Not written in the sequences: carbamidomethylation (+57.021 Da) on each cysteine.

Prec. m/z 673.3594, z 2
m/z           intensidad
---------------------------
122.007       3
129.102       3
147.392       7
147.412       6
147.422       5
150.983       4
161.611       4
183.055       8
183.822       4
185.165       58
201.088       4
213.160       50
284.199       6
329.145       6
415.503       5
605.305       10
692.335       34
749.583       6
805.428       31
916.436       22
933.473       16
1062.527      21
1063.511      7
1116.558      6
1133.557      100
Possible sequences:
  IVAEQLSSSHFK 0.99
PTMs: none
Formula: C60H96N16O19
Calculated mass: 1344.7038 Da
Precursor mass error: +0.4 ppm
Share of listed intensity explained: 85%
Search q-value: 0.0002
Protein's organism: Trichoplusia ni
Fragment annotation:
y10: 1133.557
a2: 185.165
b2: 213.160
y6: 692.335
y7: 805.428
y8-17: 916.436
y9: 1062.527
y8: 933.473
y5: 605.305
b3: 284.199
AEQ internal: 329.145
AE internal: 201.088
y1-18: 129.102

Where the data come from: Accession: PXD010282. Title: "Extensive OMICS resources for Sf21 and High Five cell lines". The study covers Spodoptera frugiperda and Trichoplusia ni. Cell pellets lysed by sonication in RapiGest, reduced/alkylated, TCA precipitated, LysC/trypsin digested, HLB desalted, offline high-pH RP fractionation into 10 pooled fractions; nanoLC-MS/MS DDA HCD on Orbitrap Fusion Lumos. The sample: strain: High Five; material: cells; extract: tryptic peptides, high pH reversed-phase prefractionated; method: MaxQuant Andromeda peak list, HCD FTMS. The protease here was trypsin. Multiply charged fragments may be listed at their singly charged m/z, since the data were charge-deconvoluted.